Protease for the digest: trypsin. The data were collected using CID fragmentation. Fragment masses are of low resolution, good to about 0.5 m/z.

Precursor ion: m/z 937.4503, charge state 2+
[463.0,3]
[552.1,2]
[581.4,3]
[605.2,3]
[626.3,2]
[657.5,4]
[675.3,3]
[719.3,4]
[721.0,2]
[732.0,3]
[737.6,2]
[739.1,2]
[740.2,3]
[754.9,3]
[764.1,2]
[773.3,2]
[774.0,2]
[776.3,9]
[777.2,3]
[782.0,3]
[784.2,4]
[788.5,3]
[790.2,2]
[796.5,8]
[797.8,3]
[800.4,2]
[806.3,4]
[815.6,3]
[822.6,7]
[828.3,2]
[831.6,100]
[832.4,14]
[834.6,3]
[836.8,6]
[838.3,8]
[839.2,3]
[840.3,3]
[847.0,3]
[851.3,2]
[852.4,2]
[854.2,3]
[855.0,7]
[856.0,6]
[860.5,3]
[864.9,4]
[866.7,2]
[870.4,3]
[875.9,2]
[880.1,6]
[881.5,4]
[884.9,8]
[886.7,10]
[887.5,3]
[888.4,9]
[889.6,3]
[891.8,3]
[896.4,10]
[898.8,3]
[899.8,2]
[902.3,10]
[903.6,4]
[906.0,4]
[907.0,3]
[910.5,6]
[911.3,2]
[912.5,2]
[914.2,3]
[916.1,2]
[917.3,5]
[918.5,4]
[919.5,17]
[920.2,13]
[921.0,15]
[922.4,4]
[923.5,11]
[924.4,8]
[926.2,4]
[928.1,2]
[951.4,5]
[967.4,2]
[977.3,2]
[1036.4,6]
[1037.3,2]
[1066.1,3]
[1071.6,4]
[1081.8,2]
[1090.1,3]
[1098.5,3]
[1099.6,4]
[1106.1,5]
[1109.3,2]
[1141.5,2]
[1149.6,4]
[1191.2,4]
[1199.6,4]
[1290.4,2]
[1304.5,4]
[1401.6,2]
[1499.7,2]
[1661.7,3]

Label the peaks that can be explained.
605.2: y5, 719.3: y6 +N, 776.3: y7 +G, 923.5: y8 +F, 1036.4: y9 +I, 1199.6: y10 +Y, 1401.6: y12 +SD, 1661.7: y14 +PY, 831.6: y14++, 675.3: b6, 838.3: b7 +Y, 951.4: b8 +I, 1098.5: b9 +F, 1499.7: b13, 777.2: y7 13C, 839.2: b7 13C, 1037.3: y9 13C

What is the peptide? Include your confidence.
VLPYSDYIFGNETEAR
How sure: 99%
Alternatives: nothing close

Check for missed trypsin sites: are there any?
No missed cleavages.

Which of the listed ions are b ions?
b6, b7, b8, b9 and b13.

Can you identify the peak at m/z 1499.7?
Ion b13 is the peak at m/z 1499.7: the first 13 residues (VLPYSDYIFGNET), charge 1+.

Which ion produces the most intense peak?
The peak at m/z 831.6 is the ion y14++, which here means the last 14 residues (PYSDYIFGNETEAR), charge 2+.